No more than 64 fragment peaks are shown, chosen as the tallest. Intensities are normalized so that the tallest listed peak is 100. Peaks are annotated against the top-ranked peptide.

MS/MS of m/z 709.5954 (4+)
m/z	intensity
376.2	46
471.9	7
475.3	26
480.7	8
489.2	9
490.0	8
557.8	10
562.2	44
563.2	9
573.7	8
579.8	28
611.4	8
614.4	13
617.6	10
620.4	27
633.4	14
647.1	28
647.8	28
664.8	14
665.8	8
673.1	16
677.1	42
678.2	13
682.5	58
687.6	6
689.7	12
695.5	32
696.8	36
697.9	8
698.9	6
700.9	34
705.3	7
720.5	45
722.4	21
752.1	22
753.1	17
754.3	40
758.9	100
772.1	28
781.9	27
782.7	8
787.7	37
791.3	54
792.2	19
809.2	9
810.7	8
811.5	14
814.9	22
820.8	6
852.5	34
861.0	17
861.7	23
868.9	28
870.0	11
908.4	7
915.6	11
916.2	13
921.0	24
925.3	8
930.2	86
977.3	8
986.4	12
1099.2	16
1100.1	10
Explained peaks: y_1 376.2; y_2 475.3; y_6²⁺ 489.2; y_7²⁺ 557.8; y_3 562.2; y_3 M+1 563.2; y_12³⁺ 579.8; b_8²⁺ 647.1; y_9²⁺ 664.8; y_4 677.1; y_4 M+1 678.2; b_14³⁺ 682.5; y_15³⁺ 695.5; b_9²⁺ 696.8; b_15³⁺ 720.5; y_10²⁺ 722.4; b_4 752.1; b_10²⁺ 754.3; b_16³⁺ 758.9; y_11²⁺ 772.1; b_17³⁺ 787.7; y_5 791.3; y_5 M+1 792.2; b_11²⁺ 810.7; b_12-H2O²⁺ 852.5; b_12²⁺ 861.7; y_12²⁺ 868.9; b_13-H2O²⁺ 921.0; y_13²⁺ 925.3; b_13²⁺ 930.2; y_6 977.3
Top candidate: [TMT6plex]-SC[Carbamidomethyl]C[Carbamidomethyl]DYALH[Carbamidomethyl]VDITHWNDSVK[TMT6plex] (90%)
Modifications: a TMT 6/10/11-plex tag on the N-terminus, carbamidomethylation on C2, carbamidomethylation on C3, carbamidomethylation on H8 and a TMT 6/10/11-plex tag on K19 | Molecular formula: C117[13C]8H189N31[15N]2O38S2 | Monoisotopic mass: 2834.3522 Da | Mass error: +0.1 ppm | Backbone bonds with an ion: 14 of 18 | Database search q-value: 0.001 | From protein: Dihydropyrimidinase-related protein 3 (Dpysl3, Q62188) | Taxon: Mus musculus

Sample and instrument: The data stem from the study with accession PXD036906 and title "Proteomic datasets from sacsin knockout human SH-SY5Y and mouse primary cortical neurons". Source organism: Mus musculus. Proteolytic enzyme: trypsin. Dissociation method: CID. Low-resolution MS/MS; allow 0.5 m/z on fragment masses.